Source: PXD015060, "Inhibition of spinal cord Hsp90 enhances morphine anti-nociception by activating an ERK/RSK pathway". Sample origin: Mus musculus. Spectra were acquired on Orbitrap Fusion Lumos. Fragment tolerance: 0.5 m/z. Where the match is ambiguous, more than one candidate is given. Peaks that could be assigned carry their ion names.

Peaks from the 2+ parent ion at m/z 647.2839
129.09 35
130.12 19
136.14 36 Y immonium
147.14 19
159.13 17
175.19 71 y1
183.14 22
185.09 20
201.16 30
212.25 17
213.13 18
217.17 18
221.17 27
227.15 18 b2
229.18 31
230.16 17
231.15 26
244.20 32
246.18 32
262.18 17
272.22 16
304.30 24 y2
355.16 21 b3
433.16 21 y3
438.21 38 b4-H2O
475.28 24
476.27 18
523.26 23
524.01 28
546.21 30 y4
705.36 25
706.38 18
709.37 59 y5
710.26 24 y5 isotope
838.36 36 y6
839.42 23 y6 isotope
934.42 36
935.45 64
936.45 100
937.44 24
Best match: (-18.01)-EDQTEYLEER
Assignment confidence: 99%
Modified residues: dehydration on the N-terminus; Elemental formula: C54H80N14O23; Calculated monoisotopic mass: 1292.5521 Da; Residues the ladder does not order: E1-D2